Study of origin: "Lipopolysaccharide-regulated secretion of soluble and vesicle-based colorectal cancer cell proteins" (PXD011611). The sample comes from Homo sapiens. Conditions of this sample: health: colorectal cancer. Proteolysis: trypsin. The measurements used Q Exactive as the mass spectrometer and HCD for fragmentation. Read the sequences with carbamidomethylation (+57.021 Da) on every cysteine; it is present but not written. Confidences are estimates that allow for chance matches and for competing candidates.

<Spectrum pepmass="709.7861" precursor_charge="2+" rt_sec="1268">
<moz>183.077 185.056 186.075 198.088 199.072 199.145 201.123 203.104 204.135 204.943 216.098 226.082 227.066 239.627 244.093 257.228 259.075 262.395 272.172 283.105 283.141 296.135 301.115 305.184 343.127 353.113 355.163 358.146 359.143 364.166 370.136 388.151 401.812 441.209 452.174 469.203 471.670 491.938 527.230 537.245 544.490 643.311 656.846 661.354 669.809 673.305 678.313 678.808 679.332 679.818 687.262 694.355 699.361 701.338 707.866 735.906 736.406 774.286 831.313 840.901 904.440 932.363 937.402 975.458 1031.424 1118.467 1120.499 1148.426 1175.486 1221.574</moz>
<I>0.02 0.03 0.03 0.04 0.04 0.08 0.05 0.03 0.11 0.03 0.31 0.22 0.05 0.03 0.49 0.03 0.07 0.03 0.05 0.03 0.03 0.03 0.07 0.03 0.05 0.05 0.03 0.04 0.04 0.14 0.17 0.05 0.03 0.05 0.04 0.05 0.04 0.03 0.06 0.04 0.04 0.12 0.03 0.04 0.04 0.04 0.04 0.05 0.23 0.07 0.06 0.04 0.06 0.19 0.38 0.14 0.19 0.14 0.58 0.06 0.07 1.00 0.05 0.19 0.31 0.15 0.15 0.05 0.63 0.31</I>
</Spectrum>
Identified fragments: 201.123 [internal-VT]; 204.135 [y(2)]; 216.098 [a(2)]; 226.082 [b(2)-18]; 227.066 [b(2)-17]; 244.093 [b(2)]; 283.105 [b(3)-18]; 301.115 [b(3)]; 364.166 [y(3)]; 370.136 [b(4)-18]; 388.151 [b(4)]; 469.203 [b(5)-18]; 527.230 [y(4)]; 687.262 [y(5)]; 774.286 [y(6)]; 831.313 [y(7)]; 932.363 [y(8)]; 1031.424 [y(9)]; 1118.467 [y(10)]; 1175.486 [y(11)]
Interpretation: NEGSVTGSCYCGK [0.99]
Modifications: only the fixed ones | Elemental formula: C55H87N17O23S2 | Explained intensity: 57% | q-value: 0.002 | Protein: C-X-C motif chemokine 16 (CXCL16, Q9H2A7) | Specificity: one end was not made by the enzyme